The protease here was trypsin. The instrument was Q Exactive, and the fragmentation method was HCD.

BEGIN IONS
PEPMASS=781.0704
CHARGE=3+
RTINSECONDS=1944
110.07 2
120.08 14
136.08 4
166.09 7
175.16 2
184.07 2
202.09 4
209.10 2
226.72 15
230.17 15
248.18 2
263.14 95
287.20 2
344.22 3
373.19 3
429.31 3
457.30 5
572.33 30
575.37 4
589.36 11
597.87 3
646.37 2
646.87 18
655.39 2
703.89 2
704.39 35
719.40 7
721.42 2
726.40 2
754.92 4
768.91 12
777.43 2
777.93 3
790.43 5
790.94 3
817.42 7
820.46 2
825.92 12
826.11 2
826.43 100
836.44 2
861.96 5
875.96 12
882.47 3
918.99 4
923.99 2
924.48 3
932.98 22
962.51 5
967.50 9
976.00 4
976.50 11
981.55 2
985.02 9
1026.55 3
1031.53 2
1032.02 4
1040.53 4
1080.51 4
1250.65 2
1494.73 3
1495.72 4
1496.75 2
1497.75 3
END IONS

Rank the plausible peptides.
[+229.1629]-GGLDFTK[+229.1629]DDENVNSQPF, almost certain, 99%

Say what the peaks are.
{"166.09": "y1", "263.14": "y2", "287.20": "b1", "344.22": "b2", "457.30": "b3", "572.33": "b4", "719.40": "b5", "820.46": "b6", "589.36": "b7^2", "646.87": "b8^2", "704.39": "b9^2", "768.91": "b10^2", "976.00": "b14^2", "373.19": "y3-H2O", "817.42": "b11-NH3^2", "967.50": "b14-NH3^2", "1031.53": "b15-NH3^2", "429.31": "a3", "184.07": "int NS-H2O", "202.09": "int NS", "721.42": "int DFTK[+229.1629]", "120.08": "Imm-F", "230.17": "tag ion", "1032.02": "b15-NH3^2 iso1"}